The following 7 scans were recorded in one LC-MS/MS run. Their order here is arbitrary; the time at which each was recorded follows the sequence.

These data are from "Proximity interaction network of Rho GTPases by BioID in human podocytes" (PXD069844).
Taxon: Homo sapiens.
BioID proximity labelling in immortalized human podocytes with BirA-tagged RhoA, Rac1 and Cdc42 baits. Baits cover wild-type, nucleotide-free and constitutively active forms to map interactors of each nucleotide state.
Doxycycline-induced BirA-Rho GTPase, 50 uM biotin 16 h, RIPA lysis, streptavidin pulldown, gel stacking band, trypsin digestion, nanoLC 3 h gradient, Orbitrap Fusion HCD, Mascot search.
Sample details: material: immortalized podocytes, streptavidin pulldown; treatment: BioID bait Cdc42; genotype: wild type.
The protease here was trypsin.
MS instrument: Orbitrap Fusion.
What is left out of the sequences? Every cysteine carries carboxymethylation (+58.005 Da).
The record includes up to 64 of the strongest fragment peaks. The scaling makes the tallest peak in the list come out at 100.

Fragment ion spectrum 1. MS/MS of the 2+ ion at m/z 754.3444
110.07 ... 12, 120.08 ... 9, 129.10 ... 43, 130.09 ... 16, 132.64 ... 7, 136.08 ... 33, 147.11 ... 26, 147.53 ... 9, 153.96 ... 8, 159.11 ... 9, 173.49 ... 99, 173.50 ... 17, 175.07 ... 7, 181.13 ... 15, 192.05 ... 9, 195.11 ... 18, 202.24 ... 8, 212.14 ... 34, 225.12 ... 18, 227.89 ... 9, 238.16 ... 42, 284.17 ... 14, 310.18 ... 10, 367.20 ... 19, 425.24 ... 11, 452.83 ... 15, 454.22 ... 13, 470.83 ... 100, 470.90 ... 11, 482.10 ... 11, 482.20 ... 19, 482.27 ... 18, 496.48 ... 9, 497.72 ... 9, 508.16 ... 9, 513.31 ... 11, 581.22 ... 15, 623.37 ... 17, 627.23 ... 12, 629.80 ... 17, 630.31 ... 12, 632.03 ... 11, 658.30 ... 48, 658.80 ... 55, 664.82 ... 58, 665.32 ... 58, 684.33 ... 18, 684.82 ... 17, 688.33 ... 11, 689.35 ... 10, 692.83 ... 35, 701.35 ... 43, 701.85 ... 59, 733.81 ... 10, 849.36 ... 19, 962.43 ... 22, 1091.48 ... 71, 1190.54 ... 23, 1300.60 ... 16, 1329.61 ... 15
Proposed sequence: [Acetyl]-M[Oxidation]KVELCSFSGYK
Posterior probability: 99%
Annotation: 120.08 is immonium F, 129.10 is y1-H2O, 130.09 is y1-NH3, 136.08 is immonium Y, 147.11 is y1, 310.18 is y2, 367.20 is y3, 454.22 is y4, 688.33 is y6, 962.43 is y8, 1091.48 is y9, 1190.54 is y10
RT: 72.2 min

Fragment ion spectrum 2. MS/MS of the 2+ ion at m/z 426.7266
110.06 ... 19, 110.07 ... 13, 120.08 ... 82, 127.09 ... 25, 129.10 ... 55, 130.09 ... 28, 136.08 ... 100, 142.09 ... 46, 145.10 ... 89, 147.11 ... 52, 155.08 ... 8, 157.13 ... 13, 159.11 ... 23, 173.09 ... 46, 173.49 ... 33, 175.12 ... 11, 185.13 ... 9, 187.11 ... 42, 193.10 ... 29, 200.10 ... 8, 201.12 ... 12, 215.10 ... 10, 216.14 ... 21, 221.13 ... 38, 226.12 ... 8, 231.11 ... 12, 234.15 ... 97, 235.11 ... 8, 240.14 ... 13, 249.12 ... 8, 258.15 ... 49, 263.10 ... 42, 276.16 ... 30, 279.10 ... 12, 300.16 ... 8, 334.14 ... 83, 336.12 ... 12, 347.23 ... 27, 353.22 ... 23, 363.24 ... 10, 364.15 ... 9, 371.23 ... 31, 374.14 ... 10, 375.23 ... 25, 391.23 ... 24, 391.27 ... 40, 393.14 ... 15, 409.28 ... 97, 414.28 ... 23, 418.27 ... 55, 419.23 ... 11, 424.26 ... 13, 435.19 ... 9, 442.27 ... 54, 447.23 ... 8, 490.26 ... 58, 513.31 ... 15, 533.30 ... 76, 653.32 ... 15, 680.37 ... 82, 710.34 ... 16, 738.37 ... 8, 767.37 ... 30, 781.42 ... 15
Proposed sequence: ATFDAISK
Posterior probability: 99%
Annotation: 120.08 is immonium F, 129.10 is y1-H2O, 130.09 is y1-NH3, 145.10 is a2, 147.11 is y1, 155.08 is b2-H2O, 173.09 is b2, 201.12 is y4-NH3²⁺, 216.14 is y2-H2O, 234.15 is y2, 258.15 is y5-H2O²⁺, 300.16 is int. DAI, 334.14 is int. FDA, 347.23 is y3, 364.15 is int. TFD, 418.27 is y4, 435.19 is b4, 447.23 is int. FDAI, 533.30 is y5, 680.37 is y6, 781.42 is y7
RT: 55.2 min

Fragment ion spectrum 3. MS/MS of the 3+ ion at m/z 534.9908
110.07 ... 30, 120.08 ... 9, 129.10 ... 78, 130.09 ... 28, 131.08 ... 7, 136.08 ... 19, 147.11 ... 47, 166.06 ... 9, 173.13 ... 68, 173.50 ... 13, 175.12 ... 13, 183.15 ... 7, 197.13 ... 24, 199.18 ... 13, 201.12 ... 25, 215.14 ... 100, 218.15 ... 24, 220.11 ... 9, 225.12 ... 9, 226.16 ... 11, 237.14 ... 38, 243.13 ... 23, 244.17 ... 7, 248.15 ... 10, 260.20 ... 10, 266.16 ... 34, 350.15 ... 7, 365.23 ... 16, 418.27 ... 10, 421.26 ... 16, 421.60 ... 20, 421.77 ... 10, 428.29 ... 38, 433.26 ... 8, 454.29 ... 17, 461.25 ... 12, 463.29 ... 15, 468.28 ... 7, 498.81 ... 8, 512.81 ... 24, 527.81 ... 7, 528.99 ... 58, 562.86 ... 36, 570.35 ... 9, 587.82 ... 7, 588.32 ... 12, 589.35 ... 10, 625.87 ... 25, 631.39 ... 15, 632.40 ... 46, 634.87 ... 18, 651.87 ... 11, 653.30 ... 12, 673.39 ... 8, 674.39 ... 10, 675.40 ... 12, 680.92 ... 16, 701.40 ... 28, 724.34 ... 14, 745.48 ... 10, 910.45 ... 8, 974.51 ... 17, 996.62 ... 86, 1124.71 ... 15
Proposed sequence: EIVHKPGPITLTVAK
Posterior probability: 99%
Annotation: 110.07 is immonium H, 129.10 is y1-H2O, 130.09 is y1-NH3, 147.11 is y1, 201.12 is y2-NH3, 215.14 is a2, 218.15 is y2, 225.12 is b2-H2O, 226.16 is int. KP, 237.14 is int. VH, 243.13 is b2, 266.16 is int. HK, 418.27 is y4, 421.26 is y12³⁺, 421.60 is y12³⁺ 13C, 421.77 is y8²⁺, 454.29 is y13³⁺, 461.25 is b4-H2O, 498.81 is y10²⁺, 527.81 is b10-H2O²⁺, 528.99 is p-H2O³⁺, 562.86 is y11²⁺, 589.35 is b5-H2O, 631.39 is y12²⁺, 632.40 is y6, 634.87 is b12-H2O²⁺, 680.92 is y13²⁺, 745.48 is y7, 996.62 is y10, 1124.71 is y11
RT: 64.7 min

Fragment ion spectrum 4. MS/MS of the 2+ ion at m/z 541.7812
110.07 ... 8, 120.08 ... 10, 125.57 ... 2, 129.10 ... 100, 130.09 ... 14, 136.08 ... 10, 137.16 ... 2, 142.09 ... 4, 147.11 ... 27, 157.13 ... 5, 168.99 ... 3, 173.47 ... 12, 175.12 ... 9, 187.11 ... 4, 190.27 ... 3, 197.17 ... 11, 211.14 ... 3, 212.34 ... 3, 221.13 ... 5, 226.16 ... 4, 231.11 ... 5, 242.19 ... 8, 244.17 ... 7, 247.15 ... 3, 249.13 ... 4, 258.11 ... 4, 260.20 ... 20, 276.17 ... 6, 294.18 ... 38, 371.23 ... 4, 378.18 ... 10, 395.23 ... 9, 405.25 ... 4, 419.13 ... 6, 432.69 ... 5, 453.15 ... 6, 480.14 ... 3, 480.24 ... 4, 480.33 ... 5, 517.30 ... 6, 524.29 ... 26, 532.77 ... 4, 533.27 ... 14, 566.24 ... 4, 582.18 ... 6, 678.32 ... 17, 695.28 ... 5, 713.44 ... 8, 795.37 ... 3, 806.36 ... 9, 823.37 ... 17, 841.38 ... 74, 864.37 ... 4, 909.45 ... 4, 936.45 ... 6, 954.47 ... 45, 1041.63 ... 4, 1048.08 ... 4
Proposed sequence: KLYCQELK
Posterior probability: 99%
Annotation: 129.10 is y1-H2O, 130.09 is y1-NH3, 136.08 is immonium Y, 147.11 is y1, 242.19 is b2, 258.11 is int. QE, 260.20 is y2, 371.23 is y3-H2O, 405.25 is b3, 419.13 is int. CQE, 453.15 is int. YCQ, 517.30 is y4, 532.77 is p-H2O²⁺, 533.27 is p-NH3²⁺, 582.18 is int. YCQE, 678.32 is y5, 795.37 is a6, 823.37 is b6, 841.38 is y6, 936.45 is b7, 954.47 is y7
RT: 49.9 min

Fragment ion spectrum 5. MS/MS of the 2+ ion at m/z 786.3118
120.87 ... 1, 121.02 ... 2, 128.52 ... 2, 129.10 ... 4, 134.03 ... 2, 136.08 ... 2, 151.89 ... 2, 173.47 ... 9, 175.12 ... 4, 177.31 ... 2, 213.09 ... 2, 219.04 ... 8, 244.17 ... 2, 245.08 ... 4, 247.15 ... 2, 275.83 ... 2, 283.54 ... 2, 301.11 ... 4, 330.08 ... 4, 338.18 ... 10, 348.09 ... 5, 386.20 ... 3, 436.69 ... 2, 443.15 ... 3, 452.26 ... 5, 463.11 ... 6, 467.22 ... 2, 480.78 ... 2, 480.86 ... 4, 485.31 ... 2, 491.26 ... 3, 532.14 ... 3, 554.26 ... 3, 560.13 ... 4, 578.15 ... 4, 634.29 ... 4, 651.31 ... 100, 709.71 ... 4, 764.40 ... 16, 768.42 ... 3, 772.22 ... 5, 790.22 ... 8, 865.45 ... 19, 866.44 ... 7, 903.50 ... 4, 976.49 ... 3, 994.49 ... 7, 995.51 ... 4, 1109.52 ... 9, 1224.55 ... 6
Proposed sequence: CGEDDETIPSEYR
Posterior probability: 99%
Annotation: 134.03 is a1, 136.08 is immonium Y, 175.12 is y1, 219.04 is b2, 245.08 is int. ED, 330.08 is b3-H2O, 338.18 is y2, 348.09 is b3, 463.11 is b4, 467.22 is y3, 554.26 is y4, 560.13 is b5-H2O, 578.15 is b5, 634.29 is y5-NH3, 651.31 is y5, 764.40 is y6, 790.22 is b7-H2O, 865.45 is y7, 976.49 is y8-H2O, 994.49 is y8, 1109.52 is y9, 1224.55 is y10
RT: 78.3 min

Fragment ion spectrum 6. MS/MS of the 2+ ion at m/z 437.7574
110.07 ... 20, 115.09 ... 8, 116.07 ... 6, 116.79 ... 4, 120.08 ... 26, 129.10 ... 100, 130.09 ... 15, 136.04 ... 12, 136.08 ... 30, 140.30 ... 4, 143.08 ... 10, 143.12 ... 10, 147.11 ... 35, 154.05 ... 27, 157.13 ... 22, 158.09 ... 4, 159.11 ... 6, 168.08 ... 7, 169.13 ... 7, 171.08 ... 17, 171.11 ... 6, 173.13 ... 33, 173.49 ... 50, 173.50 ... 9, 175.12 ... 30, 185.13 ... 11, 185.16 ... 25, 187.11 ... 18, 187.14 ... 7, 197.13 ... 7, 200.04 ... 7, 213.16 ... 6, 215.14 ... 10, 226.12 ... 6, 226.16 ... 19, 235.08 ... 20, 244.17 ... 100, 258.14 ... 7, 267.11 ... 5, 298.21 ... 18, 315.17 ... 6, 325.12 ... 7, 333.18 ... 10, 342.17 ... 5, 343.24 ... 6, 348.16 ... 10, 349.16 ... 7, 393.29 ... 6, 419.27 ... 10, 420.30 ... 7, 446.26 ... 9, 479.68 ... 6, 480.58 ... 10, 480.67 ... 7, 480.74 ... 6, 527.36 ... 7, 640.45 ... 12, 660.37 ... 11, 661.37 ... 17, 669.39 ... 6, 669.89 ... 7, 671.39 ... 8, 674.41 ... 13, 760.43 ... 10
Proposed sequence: SM[Oxidation]LAIVPK
Posterior probability: 99%
Annotation: 129.10 is y1-H2O, 130.09 is y1-NH3, 147.11 is y1, 171.08 is b2-CH4SO, 226.16 is y2-H2O, 235.08 is b2, 244.17 is y2, 298.21 is int. LAI, 343.24 is y3, 348.16 is b3, 527.36 is y5, 640.45 is y6
RT: 61.4 min

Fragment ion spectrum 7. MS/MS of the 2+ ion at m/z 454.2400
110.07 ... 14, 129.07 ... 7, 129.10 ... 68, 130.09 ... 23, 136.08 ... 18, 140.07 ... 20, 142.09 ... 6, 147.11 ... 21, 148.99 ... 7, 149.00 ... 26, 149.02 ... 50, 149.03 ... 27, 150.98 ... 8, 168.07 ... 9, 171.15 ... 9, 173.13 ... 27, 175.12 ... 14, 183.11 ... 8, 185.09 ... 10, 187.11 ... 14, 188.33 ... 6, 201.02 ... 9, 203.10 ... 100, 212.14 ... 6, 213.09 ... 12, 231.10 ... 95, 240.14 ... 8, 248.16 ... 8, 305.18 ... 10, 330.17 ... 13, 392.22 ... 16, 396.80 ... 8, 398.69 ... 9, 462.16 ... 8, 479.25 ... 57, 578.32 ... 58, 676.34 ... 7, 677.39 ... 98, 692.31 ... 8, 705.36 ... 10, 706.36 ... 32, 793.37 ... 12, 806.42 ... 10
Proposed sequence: TEVVSSSAK
Posterior probability: 99%
Annotation: 129.10 is y1-H2O, 130.09 is y1-NH3, 147.11 is y1, 187.11 is int. VS, 203.10 is a2, 213.09 is b2-H2O, 231.10 is b2, 305.18 is y3, 330.17 is b3, 392.22 is y4, 479.25 is y5, 578.32 is y6, 677.39 is y7, 806.42 is y8
RT: 24.2 min